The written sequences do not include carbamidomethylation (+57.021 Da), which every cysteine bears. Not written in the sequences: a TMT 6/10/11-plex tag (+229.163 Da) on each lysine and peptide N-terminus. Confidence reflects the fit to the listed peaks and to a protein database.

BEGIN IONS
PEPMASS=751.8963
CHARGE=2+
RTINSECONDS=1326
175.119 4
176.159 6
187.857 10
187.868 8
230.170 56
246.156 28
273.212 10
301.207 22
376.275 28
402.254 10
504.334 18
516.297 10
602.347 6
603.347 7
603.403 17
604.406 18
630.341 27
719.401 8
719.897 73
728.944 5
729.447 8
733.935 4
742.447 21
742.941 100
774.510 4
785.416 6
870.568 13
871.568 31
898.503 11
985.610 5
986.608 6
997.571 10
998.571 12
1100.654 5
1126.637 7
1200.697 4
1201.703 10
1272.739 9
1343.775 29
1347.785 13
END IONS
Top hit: GM[Oxidation]LVVENGPDAR, low
Neutral mass: 1501.778 Da
Peak labels:
prec-CH4SO 2+	719.897
whole tag	230.170
y2	246.156
y1	175.119

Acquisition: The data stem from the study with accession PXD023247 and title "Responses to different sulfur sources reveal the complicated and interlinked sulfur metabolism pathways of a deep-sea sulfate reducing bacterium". The sample under study is from Oceanidesulfovibrio marinus. The proteins underwent trypsin digestion. Spectra were recorded on Q Exactive Plus using HCD fragmentation.